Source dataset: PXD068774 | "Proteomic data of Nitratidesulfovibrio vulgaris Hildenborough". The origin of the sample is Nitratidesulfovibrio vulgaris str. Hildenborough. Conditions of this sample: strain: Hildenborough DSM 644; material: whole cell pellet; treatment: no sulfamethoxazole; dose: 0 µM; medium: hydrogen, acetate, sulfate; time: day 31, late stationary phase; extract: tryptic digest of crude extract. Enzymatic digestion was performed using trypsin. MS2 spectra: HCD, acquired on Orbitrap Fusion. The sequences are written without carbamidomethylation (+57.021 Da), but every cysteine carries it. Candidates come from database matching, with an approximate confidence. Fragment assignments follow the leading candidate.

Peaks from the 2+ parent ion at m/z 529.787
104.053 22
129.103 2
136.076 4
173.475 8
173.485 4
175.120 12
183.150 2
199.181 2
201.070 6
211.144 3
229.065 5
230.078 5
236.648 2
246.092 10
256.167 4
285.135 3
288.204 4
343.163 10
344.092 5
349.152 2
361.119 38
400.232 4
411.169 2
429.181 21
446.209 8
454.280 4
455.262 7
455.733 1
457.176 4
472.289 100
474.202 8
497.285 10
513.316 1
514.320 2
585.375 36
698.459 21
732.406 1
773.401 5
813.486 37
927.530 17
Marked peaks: y1 (175.120); y4 (472.289); y4++ (236.648); y5 (585.375); y6 (698.459); y7 (813.486); y8 (927.530); b2 (246.092); b3 (361.119); b4 (474.202); y4-H2O (454.280); y4-NH3 (455.262); b2-NH3 (229.065); b3-NH3 (344.092); b4-NH3 (457.176); a4 (446.209); int IP-CO (183.150); int IP (211.144); int ND (230.078); int NDL (343.163); immonium M (104.053)
Leading candidate: MNDLIPISR
Conf.: 0.99
Modifications: none; Calculated monoisotopic mass: 1057.5590 Da; Bond coverage: 6 of 8; From protein: Phosphate import ATP-binding protein PstB (pstB, Q72D46); Location: 57-65; Species: Nitratidesulfovibrio vulgaris; Neutral mass: 1057.559 Da; Stretches of unproven order: P6-S8